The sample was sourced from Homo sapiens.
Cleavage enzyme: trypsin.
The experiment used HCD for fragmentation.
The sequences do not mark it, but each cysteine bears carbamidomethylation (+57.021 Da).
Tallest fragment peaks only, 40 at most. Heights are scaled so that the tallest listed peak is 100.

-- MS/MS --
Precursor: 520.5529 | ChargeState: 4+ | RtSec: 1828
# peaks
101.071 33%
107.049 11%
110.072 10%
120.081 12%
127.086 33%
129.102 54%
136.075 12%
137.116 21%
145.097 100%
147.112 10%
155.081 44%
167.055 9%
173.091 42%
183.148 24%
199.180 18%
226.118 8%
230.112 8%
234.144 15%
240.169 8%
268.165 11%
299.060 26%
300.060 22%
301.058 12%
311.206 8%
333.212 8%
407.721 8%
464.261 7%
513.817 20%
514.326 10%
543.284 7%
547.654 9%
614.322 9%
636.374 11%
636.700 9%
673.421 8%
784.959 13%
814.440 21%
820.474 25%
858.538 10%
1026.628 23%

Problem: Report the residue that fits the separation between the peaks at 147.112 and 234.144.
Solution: The difference is 87.032, which corresponds to serine (S), residue mass 87.032.

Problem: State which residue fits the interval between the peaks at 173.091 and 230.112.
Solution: The peaks are 57.021 apart, matching glycine (G) with residue mass 57.021.

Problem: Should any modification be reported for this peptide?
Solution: Nope.

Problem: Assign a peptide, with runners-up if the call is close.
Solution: TAGPIASAQKQPAGKVQIVSK
Est. probability: 99%

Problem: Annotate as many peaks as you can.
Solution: 101.071 [imm Q], 129.102 [y1-H2O], 145.097 [a2], 147.112 [y1], 155.081 [b2-H2O], 173.091 [b2], 226.118 [QP internal], 230.112 [b3], 234.144 [y2], 268.165 [GPI internal], 333.212 [y3], 513.817 [y10++], 636.374 [y19+++], 673.421 [y6], 784.959 [y15++], 820.474 [y16++], 858.538 [y8], 1026.628 [y10]

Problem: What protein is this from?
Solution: Microtubule-associated protein 4 (MAP4, P27816), residues 977 to 997.